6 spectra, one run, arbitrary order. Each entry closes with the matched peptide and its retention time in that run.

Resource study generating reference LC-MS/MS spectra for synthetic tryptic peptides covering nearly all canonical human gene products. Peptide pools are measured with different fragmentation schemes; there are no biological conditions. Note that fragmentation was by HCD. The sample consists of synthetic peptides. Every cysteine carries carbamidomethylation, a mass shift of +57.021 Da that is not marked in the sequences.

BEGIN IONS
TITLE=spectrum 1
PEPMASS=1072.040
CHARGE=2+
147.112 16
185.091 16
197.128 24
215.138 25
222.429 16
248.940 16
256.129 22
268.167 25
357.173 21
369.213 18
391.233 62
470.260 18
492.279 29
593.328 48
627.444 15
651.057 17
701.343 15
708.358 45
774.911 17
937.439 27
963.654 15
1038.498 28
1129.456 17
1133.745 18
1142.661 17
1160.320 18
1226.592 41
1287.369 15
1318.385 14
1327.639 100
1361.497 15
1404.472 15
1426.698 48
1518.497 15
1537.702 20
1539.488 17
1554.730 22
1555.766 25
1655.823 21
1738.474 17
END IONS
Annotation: y1 at 147.11, y3 at 391.23, y4 at 492.28, y5 at 593.33, y6 at 708.36, y9 at 1038.50, y11 at 1226.59, y12 at 1327.64, y13 at 1426.70, y15 at 1655.82, b2 at 215.14, b2-H2O at 197.13, b3-H2O at 268.17, b4-H2O at 369.21, b5-H2O at 470.26
Call: ITATTTQVTSTTTQDTTPFK, confident
RT: 33.2 min

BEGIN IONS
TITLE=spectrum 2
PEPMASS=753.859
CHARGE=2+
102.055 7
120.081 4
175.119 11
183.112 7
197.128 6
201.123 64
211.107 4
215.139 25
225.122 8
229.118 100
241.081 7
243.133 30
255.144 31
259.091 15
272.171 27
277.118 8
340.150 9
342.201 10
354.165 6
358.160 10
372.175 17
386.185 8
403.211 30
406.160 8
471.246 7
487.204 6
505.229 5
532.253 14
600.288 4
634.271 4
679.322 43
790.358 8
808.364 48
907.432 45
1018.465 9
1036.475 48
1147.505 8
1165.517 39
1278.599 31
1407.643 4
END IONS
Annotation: y1 at 175.12, y2 at 272.17, y3 at 403.21, y4 at 532.25, y5 at 679.32, y6 at 808.36, y7 at 907.43, y8 at 1036.48, y9 at 1165.52, y10 at 1278.60, y11 at 1407.64, b2 at 229.12, b3 at 342.20, b4 at 471.25, b5 at 600.29, y2-NH3 at 255.14, y3-NH3 at 386.19, y6-H2O at 790.36, y8-H2O at 1018.47, y9-H2O at 1147.51, b2-H2O at 211.11, a2 at 201.12, int. EL-CO at 215.14, int. EL-H2O at 225.12, int. EE-H2O at 241.08, int. EL at 243.13, int. EE at 259.09, int. EF at 277.12, int. EEV-H2O at 340.15, int. ELE-H2O at 354.17, int. EEV at 358.16, int. ELE at 372.18, int. EFE at 406.16, int. EEVE at 487.20, int. EVEF at 505.23, E immonium at 102.06, F immonium at 120.08
Call: VELEEVEFEMPR, confident
RT: 46.4 min

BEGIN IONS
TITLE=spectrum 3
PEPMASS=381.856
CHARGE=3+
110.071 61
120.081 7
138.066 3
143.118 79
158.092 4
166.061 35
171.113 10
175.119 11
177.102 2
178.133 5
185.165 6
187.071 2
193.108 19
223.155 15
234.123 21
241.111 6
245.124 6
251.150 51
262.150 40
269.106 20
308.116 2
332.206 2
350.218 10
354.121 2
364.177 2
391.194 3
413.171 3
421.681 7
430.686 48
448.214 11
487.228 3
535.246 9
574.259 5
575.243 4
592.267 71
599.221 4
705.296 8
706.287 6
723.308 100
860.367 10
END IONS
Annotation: y1 at 175.12, y2 at 262.15, y3 at 391.19, y4 at 448.21, y5 at 535.25, y6 at 592.27, y7 at 723.31, y8 at 860.37, y8++ at 430.69, y9++ at 487.23, b2 at 171.11, y1-NH3 at 158.09, y2-NH3 at 245.12, y6-H2O at 574.26, y6-NH3 at 575.24, y7-H2O at 705.30, y7-NH3 at 706.29, y8-H2O++ at 421.68, a2 at 143.12, int. GE at 187.07, int. IH-CO at 223.16, int. HM-CO at 241.11, int. IH at 251.15, int. HM at 269.11, int. VIH at 350.22, H immonium at 110.07
Call: AVIHMGSGESR, confident
RT: 19.9 min

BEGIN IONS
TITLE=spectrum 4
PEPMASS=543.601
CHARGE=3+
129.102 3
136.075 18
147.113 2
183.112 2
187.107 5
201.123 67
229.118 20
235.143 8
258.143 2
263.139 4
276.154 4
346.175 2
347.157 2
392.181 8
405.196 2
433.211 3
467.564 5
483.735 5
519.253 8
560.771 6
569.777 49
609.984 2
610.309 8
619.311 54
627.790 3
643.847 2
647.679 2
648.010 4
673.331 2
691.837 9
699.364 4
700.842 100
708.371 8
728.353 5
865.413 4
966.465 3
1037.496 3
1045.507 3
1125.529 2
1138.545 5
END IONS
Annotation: y1 at 147.11, y2 at 276.15, y3 at 405.20, y6 at 728.35, y7 at 865.41, y7++ at 433.21, y8 at 966.47, y8++ at 483.74, y9 at 1037.50, y9++ at 519.25, y10 at 1138.55, y10++ at 569.78, y11++ at 619.31, y12++ at 700.84, y12+++ at 467.56, b2 at 229.12, b3 at 392.18, y1-H2O at 129.10, y2-H2O at 258.14, y10-H2O++ at 560.77, y11-H2O++ at 610.31, y12-H2O++ at 691.84, a2 at 201.12, int. SV at 187.11, int. YV-CO at 235.14, int. YV at 263.14, Y immonium at 136.08
Call: DLYVTATHSVHEEK, confident
RT: 27.3 min

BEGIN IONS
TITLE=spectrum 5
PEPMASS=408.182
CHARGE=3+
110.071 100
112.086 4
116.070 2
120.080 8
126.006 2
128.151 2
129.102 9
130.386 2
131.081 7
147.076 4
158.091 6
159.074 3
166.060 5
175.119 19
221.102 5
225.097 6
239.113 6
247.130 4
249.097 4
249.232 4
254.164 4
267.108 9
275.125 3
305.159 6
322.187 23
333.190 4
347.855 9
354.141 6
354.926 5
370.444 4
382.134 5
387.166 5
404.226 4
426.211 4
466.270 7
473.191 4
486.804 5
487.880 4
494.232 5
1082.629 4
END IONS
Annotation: y1 at 175.12, y2 at 322.19, y4 at 494.23, b2 at 267.11, b3 at 354.14, y1-NH3 at 158.09, y2-NH3 at 305.16, b2-H2O at 249.10, b4-H2O at 473.19, a2 at 239.11, int. TG-CO at 131.08, int. TG at 159.07, int. SH at 225.10, int. HH-CO at 247.13, int. HH at 275.13, H immonium at 110.07, R-NH3 immonium at 112.09, F immonium at 120.08
Call: HESHHTGDFR, confident
RT: 15.1 min

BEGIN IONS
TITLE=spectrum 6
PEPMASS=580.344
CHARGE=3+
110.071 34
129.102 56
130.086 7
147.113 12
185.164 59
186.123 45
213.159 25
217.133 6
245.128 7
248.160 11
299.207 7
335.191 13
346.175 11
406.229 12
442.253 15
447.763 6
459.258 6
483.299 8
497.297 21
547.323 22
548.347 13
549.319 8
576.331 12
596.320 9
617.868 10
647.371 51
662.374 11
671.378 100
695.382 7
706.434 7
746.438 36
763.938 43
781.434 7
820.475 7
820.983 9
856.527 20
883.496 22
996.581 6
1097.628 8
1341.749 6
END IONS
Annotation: y1 at 147.11, y2 at 248.16, y3 at 335.19, y4 at 406.23, y6 at 576.33, y7 at 647.37, y8 at 746.44, y9 at 883.50, y9++ at 442.25, y10 at 996.58, y11 at 1097.63, y11++ at 549.32, y13 at 1341.75, y13++ at 671.38, y15++ at 763.94, y16++ at 820.48, y16+++ at 547.32, b2 at 213.16, b8 at 856.53, b9++ at 497.30, b12++ at 617.87, y1-H2O at 129.10, y1-NH3 at 130.09, y13-H2O++ at 662.37, a2 at 185.16, int. GK at 186.12, int. PF-CO at 217.13, int. PF at 245.13, int. LGK at 299.21, int. PFT at 346.18, int. PFTL at 459.26, int. PFTLH at 596.32, int. PFTLHV at 695.38, H immonium at 110.07, y16++ isotope at 820.98
Call: VLGKPFTLHVAAVASTK, confident
RT: 40.4 min